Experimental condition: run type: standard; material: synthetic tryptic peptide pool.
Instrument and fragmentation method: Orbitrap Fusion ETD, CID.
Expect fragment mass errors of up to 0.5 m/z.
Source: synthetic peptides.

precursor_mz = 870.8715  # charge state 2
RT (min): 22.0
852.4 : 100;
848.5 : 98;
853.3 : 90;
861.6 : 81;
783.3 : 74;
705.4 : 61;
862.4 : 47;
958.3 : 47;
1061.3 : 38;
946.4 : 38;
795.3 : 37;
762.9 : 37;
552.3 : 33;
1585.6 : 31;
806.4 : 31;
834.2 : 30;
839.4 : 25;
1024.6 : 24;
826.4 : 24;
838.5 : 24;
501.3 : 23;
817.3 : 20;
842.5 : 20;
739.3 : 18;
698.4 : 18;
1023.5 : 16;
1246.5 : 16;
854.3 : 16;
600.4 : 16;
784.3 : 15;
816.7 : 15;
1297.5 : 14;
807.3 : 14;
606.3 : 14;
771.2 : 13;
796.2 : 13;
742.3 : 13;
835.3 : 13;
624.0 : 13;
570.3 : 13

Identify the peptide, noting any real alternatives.
SEDYGKDYPSSENLH
How sure: high

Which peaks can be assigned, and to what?
861.6 -> precursor-H2O^2; 783.3 -> y7; 705.4 -> y12^2; 958.3 -> b8; 1061.3 -> y9; 946.4 -> y8; 795.3 -> b7; 762.9 -> y13^2; 552.3 -> b5; 1585.6 -> b14; 1246.5 -> y11; 784.3 -> y7 13C; 796.2 -> b7 13C; 624.0 -> y11^2